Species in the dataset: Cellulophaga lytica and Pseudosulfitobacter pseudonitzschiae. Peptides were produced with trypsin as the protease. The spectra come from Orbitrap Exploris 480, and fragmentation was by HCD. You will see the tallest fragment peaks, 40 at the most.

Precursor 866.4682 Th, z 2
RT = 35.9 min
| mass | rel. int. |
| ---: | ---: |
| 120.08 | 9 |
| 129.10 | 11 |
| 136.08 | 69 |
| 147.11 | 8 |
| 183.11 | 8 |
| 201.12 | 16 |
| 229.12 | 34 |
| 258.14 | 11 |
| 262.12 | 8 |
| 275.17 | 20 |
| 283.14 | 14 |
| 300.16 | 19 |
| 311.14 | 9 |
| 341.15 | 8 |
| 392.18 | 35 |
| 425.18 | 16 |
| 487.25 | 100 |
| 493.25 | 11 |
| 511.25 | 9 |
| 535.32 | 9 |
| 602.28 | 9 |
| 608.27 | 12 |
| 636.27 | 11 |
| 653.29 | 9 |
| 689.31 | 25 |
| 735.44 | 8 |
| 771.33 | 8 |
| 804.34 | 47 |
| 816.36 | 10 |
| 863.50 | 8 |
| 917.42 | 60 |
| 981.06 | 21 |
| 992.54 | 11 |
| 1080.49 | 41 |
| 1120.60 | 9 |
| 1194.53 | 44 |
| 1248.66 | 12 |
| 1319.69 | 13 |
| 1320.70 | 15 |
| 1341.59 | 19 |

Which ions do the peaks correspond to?
147.11 (y1) | 535.32 (y4) | 735.44 (y6) | 863.50 (y7) | 992.54 (y8) | 1120.60 (y9) | 1248.66 (y10) | 1319.69 (y11) | 229.12 (b2) | 300.16 (b3) | 129.10 (y1-H2O) | 201.12 (a2) | 120.08 (imm(F)) | 1320.70 (y11 isotope)

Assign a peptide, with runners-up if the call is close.
1) EVALAQQEQSLLQFK 95%
Further peaks fit a co-eluting peptide: IDYFNYLDSDPDQK [z=2] - 275.17 (y2) | 392.18 (b3) | 487.25 (y4) | 602.28 (y5) | 653.29 (b5) | 689.31 (y6) | 804.34 (y7) | 816.36 (b6) | 917.42 (y8) | 1080.49 (y9) | 1194.53 (y10) | 1341.59 (y11)